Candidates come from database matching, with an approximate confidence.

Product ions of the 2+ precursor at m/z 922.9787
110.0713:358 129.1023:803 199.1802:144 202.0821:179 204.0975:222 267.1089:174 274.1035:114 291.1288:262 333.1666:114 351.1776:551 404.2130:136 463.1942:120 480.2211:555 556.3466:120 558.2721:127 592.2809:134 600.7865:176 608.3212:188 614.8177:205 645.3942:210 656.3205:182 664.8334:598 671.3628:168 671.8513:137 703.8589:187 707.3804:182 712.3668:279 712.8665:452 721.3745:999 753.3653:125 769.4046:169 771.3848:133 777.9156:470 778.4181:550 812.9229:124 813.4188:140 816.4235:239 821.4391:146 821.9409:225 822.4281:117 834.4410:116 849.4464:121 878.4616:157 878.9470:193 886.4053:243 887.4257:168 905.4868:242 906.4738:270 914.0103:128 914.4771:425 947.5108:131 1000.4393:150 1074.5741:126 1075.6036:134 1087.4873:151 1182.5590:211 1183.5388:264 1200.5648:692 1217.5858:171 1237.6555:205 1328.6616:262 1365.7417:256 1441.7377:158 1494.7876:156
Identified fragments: Imm-H at 110.07 | int(NS) at 202.08 | y(2) at 204.10 | int(HE) at 267.11 | y(3)-NH3 at 274.10 | y(3) at 291.13 | b(3)-H2O at 333.17 | b(3) at 351.18 | y(4) at 404.21 | b(4)-NH3 at 463.19 | b(4) at 480.22 | b(10)-NH3(2+) at 592.28 | b(10)(2+) at 600.79 | b(5) at 608.32 | y(6) at 645.39 | b(11)-NH3(2+) at 656.32 | b(11)(2+) at 664.83 | b(12)-H2O(2+) at 712.37 | b(12)-NH3(2+) at 712.87 | b(12)(2+) at 721.37 | b(6)-H2O at 753.37 | b(13)-NH3(2+) at 769.40 | b(6) at 771.38 | b(13)(2+) at 777.92 | b(13)(2+) isotope at 778.42 | b(14)-NH3(2+) at 812.92 | b(14)-NH3(2+) isotope at 813.42 | y(14)(2+) at 816.42 | b(14)(2+) at 821.44 | b(14)(2+) isotope at 821.94 | b(15)(2+) at 878.46 | b(7) at 886.41 | precursor-NH3(2+) at 914.48 | b(8) at 1000.44 | y(10) at 1074.57 | b(9) at 1087.49 | b(10)-H2O at 1182.56 | b(10)-NH3 at 1183.54 | b(10) at 1200.56 | y(11) at 1237.66 | b(11) at 1328.66 | y(12) at 1365.74 | b(12) at 1441.74 | y(13) at 1494.79
First choice: VNHEKYDNSLKIISNA
Estimated probability: 0.99
Modified residues: none
Backbone bonds with an ion: 14 of 15
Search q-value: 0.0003
Source protein: Glyceraldehyde-3-phosphate dehydrogenase (GAPDH, P04406)
Residues: 135-150
Order taken from the database: V1-N2

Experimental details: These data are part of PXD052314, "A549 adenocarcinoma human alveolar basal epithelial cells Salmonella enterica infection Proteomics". Organisms in this study: Escherichia coli and Homo sapiens. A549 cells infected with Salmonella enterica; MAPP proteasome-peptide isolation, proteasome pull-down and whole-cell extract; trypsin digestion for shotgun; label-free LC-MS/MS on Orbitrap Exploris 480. Recorded for this sample: strain: A549; material: cells. These are peptides measured without any protease digest. Which instrument and fragmentation? Orbitrap Exploris 480 and HCD.